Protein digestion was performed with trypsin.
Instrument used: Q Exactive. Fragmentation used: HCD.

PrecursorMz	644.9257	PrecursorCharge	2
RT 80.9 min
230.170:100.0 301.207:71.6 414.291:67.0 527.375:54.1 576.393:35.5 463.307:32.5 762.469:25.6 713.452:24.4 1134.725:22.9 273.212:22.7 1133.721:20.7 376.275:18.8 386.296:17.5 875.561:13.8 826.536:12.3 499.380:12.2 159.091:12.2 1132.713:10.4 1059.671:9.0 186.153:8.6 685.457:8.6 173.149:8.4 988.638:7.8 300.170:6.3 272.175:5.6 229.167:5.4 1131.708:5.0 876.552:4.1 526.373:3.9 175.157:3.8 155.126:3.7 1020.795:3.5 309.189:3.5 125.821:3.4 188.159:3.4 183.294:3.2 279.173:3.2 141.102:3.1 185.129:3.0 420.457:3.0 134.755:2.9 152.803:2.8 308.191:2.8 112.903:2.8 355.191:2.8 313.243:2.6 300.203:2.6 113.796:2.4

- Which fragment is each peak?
  159.09  Imm-W
230.17  tag ion
272.18  LW-CO internal
273.21  a1
300.17  LW internal
301.21  b1
376.28  y1
386.30  a2
414.29  b2
463.31  y2
499.38  a3
527.38  b3
576.39  y3
685.46  a4
713.45  b4
762.47  y4
826.54  b5
875.56  y5
988.64  y6

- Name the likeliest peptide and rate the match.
  (+229.16)-ALLWLSK(+229.16)
Reliability: 99%

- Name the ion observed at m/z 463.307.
  m/z: 463.307 | Ion: y2 | Description: the last 2 residues (SK), charge 1+

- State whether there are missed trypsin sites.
  None were missed.